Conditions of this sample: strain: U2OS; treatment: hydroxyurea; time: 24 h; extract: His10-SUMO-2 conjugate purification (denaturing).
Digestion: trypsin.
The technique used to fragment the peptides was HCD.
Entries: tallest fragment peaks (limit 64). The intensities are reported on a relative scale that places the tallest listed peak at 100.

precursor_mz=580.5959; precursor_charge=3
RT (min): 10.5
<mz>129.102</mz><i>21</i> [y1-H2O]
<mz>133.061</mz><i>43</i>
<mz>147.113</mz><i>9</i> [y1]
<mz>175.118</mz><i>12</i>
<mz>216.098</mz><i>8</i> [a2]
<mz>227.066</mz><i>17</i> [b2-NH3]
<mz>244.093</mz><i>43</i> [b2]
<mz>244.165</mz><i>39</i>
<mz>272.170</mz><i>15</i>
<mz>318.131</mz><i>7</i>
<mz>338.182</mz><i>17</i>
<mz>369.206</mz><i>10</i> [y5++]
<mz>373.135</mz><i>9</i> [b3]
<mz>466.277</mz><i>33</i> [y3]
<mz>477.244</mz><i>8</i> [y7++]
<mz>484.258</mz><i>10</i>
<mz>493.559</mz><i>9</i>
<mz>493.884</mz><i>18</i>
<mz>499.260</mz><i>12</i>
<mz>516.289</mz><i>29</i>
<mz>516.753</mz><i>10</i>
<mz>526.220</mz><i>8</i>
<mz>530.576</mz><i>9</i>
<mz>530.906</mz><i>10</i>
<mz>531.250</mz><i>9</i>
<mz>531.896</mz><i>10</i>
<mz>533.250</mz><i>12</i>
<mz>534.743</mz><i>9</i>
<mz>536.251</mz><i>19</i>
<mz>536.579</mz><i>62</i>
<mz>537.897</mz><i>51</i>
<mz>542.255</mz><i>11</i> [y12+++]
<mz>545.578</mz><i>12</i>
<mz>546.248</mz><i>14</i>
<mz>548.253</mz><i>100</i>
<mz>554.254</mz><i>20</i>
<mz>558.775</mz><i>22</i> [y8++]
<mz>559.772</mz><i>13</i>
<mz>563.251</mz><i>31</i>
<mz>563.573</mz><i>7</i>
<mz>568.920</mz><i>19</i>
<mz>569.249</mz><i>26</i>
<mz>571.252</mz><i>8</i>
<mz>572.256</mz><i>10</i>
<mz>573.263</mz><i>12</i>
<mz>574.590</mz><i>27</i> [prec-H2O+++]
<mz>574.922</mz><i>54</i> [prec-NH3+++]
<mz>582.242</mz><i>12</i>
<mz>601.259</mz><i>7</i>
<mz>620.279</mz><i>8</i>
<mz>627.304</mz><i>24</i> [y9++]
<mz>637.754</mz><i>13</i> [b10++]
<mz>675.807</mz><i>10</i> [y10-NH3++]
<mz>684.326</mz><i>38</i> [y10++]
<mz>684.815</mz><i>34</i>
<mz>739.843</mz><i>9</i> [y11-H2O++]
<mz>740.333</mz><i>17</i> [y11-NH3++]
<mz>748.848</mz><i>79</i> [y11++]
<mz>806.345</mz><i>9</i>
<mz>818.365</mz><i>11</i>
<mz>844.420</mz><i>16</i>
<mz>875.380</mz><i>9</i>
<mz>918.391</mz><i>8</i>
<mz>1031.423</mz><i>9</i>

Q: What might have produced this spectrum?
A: {"DQENHYTDRDYRK": "99%"}